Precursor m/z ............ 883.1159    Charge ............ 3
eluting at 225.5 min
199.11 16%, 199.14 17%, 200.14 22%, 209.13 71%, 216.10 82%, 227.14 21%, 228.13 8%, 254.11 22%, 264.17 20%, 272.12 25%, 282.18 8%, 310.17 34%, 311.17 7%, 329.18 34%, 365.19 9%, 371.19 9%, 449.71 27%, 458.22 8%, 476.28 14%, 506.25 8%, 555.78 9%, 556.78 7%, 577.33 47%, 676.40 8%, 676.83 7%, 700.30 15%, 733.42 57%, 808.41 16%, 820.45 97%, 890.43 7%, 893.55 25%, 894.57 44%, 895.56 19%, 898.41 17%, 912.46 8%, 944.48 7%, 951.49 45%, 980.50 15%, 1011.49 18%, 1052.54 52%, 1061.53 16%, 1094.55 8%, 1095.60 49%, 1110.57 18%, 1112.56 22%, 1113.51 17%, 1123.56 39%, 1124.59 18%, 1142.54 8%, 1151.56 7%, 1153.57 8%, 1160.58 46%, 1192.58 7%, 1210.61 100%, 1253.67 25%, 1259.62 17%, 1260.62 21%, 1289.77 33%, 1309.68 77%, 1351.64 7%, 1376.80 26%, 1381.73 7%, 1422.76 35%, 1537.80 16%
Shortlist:
#1 [Acetyl]-LATPTYGDLNHLVSATMSGVTTSLR (prob. 99%)
Modifications: acetylation on the N-terminus; Chemical formula: C114H187N31O39S; Theoretical neutral mass: 2646.3323 Da; Precursor mass error: -2.4 ppm; Bond coverage: 13 of 24; Neutral mass: 2646.326 Da
Labelled peaks: internal-TP (199.11), a2 (199.14), internal-LN-28 (200.14), b2-18 (209.13), b2 (227.14), internal-LN (228.13), b3-18 (310.17), internal-LNH (365.19), internal-ATPT (371.19), y4 (476.28), y5 (577.33), y6 (676.40), y7 (733.42), y8 (820.45), y9 (951.49), y10 (1052.54), y20^2 (1061.53), y22^2 (1160.58), y12 (1210.61), y13 (1309.68), y14 (1422.76)

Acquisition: The sample was taken from Homo sapiens. The sample: material: colon mucosa biopsy; clinical group: rheumatoid arthritis, gastrointestinal healthy; method: label-free LC-MS/MS, Q Exactive Plus, positive DDA. Proteins were proteolysed with trypsin. The peptide ions were fragmented by HCD.